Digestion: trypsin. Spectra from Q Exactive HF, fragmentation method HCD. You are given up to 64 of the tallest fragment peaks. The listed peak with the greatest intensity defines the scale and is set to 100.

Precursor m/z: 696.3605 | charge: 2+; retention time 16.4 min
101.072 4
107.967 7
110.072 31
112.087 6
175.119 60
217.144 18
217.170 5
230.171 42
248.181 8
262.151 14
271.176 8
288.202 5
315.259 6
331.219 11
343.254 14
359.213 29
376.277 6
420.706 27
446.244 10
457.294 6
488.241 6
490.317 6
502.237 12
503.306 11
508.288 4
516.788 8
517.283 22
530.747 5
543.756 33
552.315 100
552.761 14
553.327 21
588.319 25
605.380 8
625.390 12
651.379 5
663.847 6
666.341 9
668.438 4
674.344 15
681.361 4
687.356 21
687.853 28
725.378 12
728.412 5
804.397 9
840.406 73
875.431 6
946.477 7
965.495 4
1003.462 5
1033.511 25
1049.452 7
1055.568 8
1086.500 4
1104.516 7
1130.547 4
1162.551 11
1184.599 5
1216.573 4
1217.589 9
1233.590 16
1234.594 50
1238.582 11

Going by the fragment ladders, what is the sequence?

Since the precursor at m/z 696.3605 has charge 2+, its neutral mass is 1390.706 Da.

The y-ion series, read from the C-terminus, with a start of 19.018 (water plus a proton):
y1 175.119: +156.101 = R
y2 288.202: +113.083 = L/I
y4 552.315: +264.113 = a gap, perhaps T + Y
y6 804.397: +252.082 = a gap, perhaps D + H
y7 875.431: +71.034 = A
y8 946.477: +71.046 = A
y9 1033.511: +87.034 = S
Between the last y ion and the whole peptide (MH+): 358.20 = E with the terminal +229.16

Here is the b series, read from the N-terminus and starting from a proton (1.007):
b1 359.213: +358.206 = E with the terminal +229.16
b2 446.244: +87.031 = S
b3 517.283: +71.039 = A
b4 588.319: +71.036 = A
b5 725.378: +137.059 = H
b6 840.406: +115.028 = D
b7 1003.462: +163.056 = Y
b8 1104.516: +101.054 = T
b9 1217.589: +113.073 = L/I
(MH+ - H2O) less the final b ion: 156.11 = R

Matched peptide: (+229.16)-ESAAHDYTLR. Calculated mass: 1390.704 Da. The steps do not tell L from I, so the letters chosen there are not shown by the ladders.

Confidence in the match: firm, 99%
Annotated peaks: 175.119 = y(1), 288.202 = y(2), 552.315 = y(4), 804.397 = y(6), 875.431 = y(7), 946.477 = y(8), 1033.511 = y(9), 359.213 = b(1), 446.244 = b(2), 517.283 = b(3), 588.319 = b(4), 725.378 = b(5), 840.406 = b(6), 420.706 = b(6)^2+, 1003.462 = b(7), 502.237 = b(7)^2+, 1104.516 = b(8), 552.761 = b(8)^2+, 1217.589 = b(9), 271.176 = y(2)-NH3, 1086.500 = b(8)-H2O, 543.756 = b(8)-H2O^2+, 331.219 = a(1), 687.356 = parent-H2O^2+, 687.853 = parent-NH3^2+, 110.072 = immonium H, 112.087 = immonium R-NH3, 230.171 = cleaved tag